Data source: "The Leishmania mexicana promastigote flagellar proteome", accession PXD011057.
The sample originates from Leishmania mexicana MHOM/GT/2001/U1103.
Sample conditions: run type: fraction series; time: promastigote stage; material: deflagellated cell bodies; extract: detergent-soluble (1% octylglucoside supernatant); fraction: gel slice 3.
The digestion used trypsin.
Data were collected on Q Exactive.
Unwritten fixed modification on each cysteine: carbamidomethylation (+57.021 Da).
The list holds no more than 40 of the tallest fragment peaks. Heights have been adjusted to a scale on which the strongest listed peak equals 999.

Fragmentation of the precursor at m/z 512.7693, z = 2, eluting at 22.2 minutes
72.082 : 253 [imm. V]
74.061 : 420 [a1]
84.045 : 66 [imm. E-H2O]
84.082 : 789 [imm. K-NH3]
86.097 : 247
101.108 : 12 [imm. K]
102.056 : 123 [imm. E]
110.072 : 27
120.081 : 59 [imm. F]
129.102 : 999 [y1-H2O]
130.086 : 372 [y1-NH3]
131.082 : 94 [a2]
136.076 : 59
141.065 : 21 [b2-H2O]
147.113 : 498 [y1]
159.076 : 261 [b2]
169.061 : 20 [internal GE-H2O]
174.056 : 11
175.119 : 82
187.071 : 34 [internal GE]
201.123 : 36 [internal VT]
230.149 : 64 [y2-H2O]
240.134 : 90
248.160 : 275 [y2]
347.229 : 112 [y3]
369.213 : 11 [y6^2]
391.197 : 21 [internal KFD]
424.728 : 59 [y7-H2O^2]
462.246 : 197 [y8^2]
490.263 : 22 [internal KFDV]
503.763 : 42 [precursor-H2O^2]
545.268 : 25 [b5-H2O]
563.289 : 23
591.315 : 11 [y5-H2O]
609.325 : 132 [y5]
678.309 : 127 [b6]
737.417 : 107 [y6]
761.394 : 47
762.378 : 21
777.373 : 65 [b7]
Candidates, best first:
- TGEKFDVTK (almost certain)
Modified residues: none | Error: +0.4 ppm | Observed mass: 1023.524 Da